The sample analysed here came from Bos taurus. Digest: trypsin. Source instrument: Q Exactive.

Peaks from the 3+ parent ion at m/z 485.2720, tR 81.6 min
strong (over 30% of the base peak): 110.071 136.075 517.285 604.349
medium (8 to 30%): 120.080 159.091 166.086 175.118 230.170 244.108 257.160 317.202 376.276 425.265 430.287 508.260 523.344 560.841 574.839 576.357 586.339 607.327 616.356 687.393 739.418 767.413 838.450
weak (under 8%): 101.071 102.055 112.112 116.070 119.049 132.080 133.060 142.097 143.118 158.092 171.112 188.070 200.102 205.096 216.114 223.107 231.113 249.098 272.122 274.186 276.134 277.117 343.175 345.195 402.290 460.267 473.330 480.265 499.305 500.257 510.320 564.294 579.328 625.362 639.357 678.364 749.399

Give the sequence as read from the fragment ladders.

Neutral mass 1452.794 Da (precursor m/z 485.2720, 3+).

y-ion ladder, read starting at the C-terminus, from H2O plus a proton (19.018):
y1 175.118: +156.100 = R
y2 274.186: +99.068 = V
y3 460.267: +186.081 = W
y4 517.285: +57.018 = G
y5 616.356: +99.071 = V
y6 687.393: +71.037 = A
From the last y ion to the whole peptide (MH+): 766.41 = a gap, left open

b ions, from the N-terminus, starting at a proton (1.007):
b1 317.202: +316.195 = S with the terminal +229.16
b2 430.287: +113.085 = L/I
b4 604.349: +174.062 = a gap consistent with S + S
b5 767.413: +163.064 = Y
b6 838.450: +71.037 = A

That gives (+229.16)-SL[gap 174.062]YAVGWVR; these steps do not settle the rest. Each L may be isoleucine.

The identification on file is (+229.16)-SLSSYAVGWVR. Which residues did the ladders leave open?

The gap of 174.062 is SS, calculated 174.064.
The peptide's calculated mass is 1452.793 Da.

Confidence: 0.99
Peak identities:
| m/z | ion |
|---|---|
| 136.075 | imm Y |
| 143.118 | int(AV-CO) |
| 158.092 | y1-NH3 |
| 159.091 | imm W |
| 171.112 | int(AV) |
| 175.118 | y1 |
| 216.114 | int(GW-CO) |
| 230.170 | tag ion |
| 244.108 | int(GW) |
| 257.160 | y2-NH3 |
| 274.186 | y2 |
| 317.202 | b1 |
| 343.175 | int(VGW) |
| 402.290 | a2 |
| 430.287 | b2 |
| 460.267 | y3 |
| 499.305 | b3-H2O |
| 500.257 | y4-NH3 |
| 517.285 | y4 |
| 576.357 | a4 |
| 586.339 | b4-H2O |
| 604.349 | b4 |
| 616.356 | y5 |
| 687.393 | y6 |
| 739.418 | a5 |
| 749.399 | b5-H2O |
| 767.413 | b5 |
| 838.450 | b6 |